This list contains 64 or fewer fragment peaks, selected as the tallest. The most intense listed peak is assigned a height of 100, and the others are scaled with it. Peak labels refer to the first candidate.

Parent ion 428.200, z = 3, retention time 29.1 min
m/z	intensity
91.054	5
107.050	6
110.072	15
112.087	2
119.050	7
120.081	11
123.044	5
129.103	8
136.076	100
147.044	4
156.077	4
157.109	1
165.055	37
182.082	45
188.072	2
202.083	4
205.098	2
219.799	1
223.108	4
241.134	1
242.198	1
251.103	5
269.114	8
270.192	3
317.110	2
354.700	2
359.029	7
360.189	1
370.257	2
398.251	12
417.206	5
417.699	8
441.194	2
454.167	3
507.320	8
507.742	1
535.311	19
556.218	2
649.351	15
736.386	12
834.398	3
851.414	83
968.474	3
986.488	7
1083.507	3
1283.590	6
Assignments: imm. H 110.07 | imm. R-NH3 112.09 | imm. Y 136.08 | y1 182.08 | int. NS 202.08 | a2 242.20 | y2-H2O 251.10 | y2 269.11 | b2 270.19 | int. NSD 317.11 | a3 370.26 | b3 398.25 | b7-H2O^2 417.21 | b7-NH3^2 417.70 | int. HNSD 454.17 | a4 507.32 | b8^2 507.74 | b4 535.31 | b5 649.35 | b6 736.39 | b7 851.41 | b9-H2O 1083.51
Best candidate: RIQHNSDYSY
Probability correct: 0.99
Also possible: none in contention
Mods: none
Cleavages seen: 8 of 9
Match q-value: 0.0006
Species: Homo sapiens
Residues whose order the peaks leave open: R1-I2

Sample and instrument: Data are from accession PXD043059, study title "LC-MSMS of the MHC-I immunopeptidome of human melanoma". The sample comes from Homo sapiens. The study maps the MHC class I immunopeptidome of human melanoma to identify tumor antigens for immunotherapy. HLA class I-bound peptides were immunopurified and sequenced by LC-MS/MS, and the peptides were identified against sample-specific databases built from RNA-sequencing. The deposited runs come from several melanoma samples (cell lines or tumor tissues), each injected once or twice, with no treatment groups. The sample: extract: MHC class I immunoprecipitated peptides. Peptides analyzed as is, no protease digest. These spectra were measured on orbitrap.